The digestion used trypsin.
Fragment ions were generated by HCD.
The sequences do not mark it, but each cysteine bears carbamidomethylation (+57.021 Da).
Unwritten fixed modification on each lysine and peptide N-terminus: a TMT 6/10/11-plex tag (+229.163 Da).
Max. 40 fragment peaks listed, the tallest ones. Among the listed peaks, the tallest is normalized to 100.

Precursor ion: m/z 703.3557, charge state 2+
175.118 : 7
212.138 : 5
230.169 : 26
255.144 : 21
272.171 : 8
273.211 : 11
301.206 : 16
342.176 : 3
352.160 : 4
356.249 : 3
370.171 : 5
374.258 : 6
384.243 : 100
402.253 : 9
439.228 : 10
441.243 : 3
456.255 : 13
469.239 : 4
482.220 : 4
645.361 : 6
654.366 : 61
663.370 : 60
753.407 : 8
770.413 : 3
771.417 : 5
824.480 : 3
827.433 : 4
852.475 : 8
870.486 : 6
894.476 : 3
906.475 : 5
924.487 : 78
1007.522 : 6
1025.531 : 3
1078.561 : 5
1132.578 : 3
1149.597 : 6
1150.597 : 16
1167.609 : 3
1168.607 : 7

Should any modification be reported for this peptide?
Yes, as follows: phosphorylation on T2.

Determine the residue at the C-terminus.
It is arginine (R).

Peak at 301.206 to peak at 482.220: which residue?
Subtraction gives 181.014, which matches the residue mass of threonine (T) with phosphorylation (181.014).

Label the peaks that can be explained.
175.118 [y1] | 272.171 [y2] | 456.255 [y4] | 770.413 [y8] | 827.433 [y9] | 924.487 [y10] | 301.206 [b1] | 482.220 [b2] | 255.144 [y2-NH3] | 342.176 [y3-NH3] | 439.228 [y4-NH3] | 906.475 [y10-H2O] | 1007.522 [y11-H3PO4] | 384.243 [b2-H3PO4] | 753.407 [b7-H3PO4] | 852.475 [b8-H3PO4] | 273.211 [a1] | 654.366 [parent-H3PO4++] | 370.171 [internal PGGSA] | 469.239 [internal PGGSAV] | 230.169 [intact tag]

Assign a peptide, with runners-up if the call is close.
1. AT[Phospho]PGGSAVPSPR (confidence 99%)

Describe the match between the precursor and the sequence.
The calculated value is m/z 703.3555, and the resulting error is +0.2 ppm.

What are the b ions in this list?
b1 and b2.